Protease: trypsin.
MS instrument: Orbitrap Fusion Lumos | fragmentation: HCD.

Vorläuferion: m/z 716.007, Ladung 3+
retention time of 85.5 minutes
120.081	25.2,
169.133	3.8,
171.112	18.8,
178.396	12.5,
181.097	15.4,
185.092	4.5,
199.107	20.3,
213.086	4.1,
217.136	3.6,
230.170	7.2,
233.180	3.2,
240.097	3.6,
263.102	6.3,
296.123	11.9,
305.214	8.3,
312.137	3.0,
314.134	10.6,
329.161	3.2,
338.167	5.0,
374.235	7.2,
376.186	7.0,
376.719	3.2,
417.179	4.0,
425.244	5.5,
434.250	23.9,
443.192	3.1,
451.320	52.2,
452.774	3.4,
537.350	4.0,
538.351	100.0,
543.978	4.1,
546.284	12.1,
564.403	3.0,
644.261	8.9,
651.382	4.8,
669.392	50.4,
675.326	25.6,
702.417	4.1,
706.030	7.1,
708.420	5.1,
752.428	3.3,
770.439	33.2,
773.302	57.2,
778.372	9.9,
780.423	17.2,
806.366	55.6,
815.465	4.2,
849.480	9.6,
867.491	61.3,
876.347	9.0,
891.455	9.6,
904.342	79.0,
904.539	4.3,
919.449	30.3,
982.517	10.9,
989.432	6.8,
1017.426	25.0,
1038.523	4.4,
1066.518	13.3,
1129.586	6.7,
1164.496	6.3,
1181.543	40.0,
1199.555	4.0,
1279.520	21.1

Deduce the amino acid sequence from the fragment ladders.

The neutral mass is 2144.999 Da for the 3+ precursor at m/z 716.007.

y ladder as read from the C-terminus, with water plus a proton (19.018) as the base:
y1 451.320: +432.302 = K(+304.21)
y2 538.351: +87.031 = S
y3 669.392: +131.041 = M
y4 770.439: +101.047 = T
y5 867.491: +97.052 = P
y6 982.517: +115.026 = D
y7 1129.586: +147.069 = F
Taking the last y ion from MH+ leaves 1016.42 = a gap, left open

We read the b series from the N-terminus, starting from a proton (1.007):
b ion 644.261: +643.254 = a gap, left open
b ion 773.302: +129.041 = E
b ion 904.342: +131.040 = M
b ion 1017.426: +113.084 = L/I
b ion 1164.496: +147.070 = F
b ion 1279.520: +115.024 = D

What the steps support is {643.254}EMLFDPTMSK(tmtpro); they leave the rest open. Each L may be isoleucine.

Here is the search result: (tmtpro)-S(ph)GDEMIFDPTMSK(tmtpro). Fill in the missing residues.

643.254 = (tmtpro)-S(ph)GD (calculated 643.254)
Total: 2145.002 Da calculated, 2144.999 Da from the precursor.

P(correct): 0.99
Matched peaks: 538.35 (y2); 904.34 (b5); 867.49 (y5); 773.30 (b4); 806.37 (b5-H3PO4); 451.32 (y1); 669.39 (y3); 1181.54 (b8-H3PO4); 770.44 (y4); 919.45 (b6-H3PO4); 675.33 (b4-H3PO4); 120.08 (Imm-F); 1017.43 (b6); 434.25 (y5^2); 1279.52 (b8); 199.11 (internal-PT); 171.11 (internal-PT-CO); 181.10 (internal-PT-H2O); 1066.52 (b7-H3PO4); 546.28 (b3-H3PO4); 296.12 (internal-DPT-H2O); 982.52 (y6); 314.13 (internal-DPT); 849.48 (y5-H2O); 876.35 (a5); 644.26 (b3); 305.21 (intact tag); 376.19 (internal-IFD); 989.43 (a6); 1129.59 (y7); 263.10 (internal-FD); 1164.50 (b7); 425.24 (y5-H2O^2); 651.38 (y3-H2O); 185.09 (internal-DP-CO); 213.09 (internal-DP); 417.18 (internal-PTMS); 752.43 (y4-H2O); 376.72 (y4-H2O^2)